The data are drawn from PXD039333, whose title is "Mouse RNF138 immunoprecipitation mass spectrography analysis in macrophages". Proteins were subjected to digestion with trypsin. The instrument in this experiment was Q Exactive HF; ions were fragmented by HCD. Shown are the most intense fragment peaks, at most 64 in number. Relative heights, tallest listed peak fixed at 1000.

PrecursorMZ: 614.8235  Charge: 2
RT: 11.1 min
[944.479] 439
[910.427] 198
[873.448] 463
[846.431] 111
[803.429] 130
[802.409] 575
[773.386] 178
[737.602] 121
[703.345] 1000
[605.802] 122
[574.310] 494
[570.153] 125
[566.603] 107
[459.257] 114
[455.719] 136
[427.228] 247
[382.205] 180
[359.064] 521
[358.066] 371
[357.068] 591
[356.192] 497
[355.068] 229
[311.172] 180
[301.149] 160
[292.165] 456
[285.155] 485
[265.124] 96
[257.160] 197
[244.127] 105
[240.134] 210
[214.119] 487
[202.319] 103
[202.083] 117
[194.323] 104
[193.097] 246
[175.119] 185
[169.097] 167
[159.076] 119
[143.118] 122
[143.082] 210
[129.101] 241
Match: AAAAAAVSGGAQQR
Match probability: 0.99
PTMs: none; Mass error: +0.4 ppm; Explained intensity: 48%; Specificity: one end was not made by the enzyme; Order taken from the database: S8-Q13
Identified fragments: b2 = 143.08 | y1 = 175.12 | int SGG = 202.08 | b3 = 214.12 | int VSG = 244.13 | a4 = 257.16 | b4 = 285.16 | int VSGG = 301.15 | b5 = 356.19 | b6 = 427.23 | precursor-H2O++ = 605.80 | y7 = 703.35 | y8 = 802.41 | y9 = 873.45 | y10 = 944.48